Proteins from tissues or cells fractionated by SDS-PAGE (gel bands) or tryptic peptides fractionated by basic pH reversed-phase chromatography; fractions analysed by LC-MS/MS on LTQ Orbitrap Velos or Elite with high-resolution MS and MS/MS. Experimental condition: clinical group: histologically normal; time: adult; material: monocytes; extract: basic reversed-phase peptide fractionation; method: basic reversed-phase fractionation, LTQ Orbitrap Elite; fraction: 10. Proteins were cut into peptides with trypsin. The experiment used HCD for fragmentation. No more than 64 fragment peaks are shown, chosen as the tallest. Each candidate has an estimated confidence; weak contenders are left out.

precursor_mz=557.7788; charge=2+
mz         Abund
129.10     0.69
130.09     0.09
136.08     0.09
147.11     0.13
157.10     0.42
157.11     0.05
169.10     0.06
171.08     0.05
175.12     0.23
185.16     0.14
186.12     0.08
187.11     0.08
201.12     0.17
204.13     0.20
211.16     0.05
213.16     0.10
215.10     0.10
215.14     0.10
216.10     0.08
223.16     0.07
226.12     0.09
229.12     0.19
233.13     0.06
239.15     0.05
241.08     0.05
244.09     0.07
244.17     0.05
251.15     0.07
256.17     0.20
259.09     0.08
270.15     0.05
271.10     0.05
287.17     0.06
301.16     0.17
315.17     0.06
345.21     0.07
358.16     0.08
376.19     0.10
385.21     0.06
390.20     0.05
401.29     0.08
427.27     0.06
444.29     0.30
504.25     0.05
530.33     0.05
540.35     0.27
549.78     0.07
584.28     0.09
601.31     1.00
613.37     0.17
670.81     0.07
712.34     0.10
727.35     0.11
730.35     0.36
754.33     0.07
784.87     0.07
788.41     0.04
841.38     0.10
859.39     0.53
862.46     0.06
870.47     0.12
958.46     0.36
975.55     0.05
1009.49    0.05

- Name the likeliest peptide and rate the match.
  (+43.01)-IVEEPQSNR, 99%

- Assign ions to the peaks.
  129.10: a_1 | 157.10: b_1 | 157.11: y_1-H2O | 175.12: y_1 | 201.12: int VE-CO | 216.10: int QS | 226.12: int PQ | 229.12: int VE | 241.08: int EE-H2O | 256.17: b_2 | 259.09: int EE | 301.16: y_5^2 | 358.16: int VEE | 376.19: y_3 | 385.21: b_3 | 504.25: y_4 | 584.28: y_5-NH3 | 601.31: y_5 | 712.34: y_6-H2O | 730.35: y_6 | 841.38: y_7-H2O | 859.39: y_7 | 958.46: y_8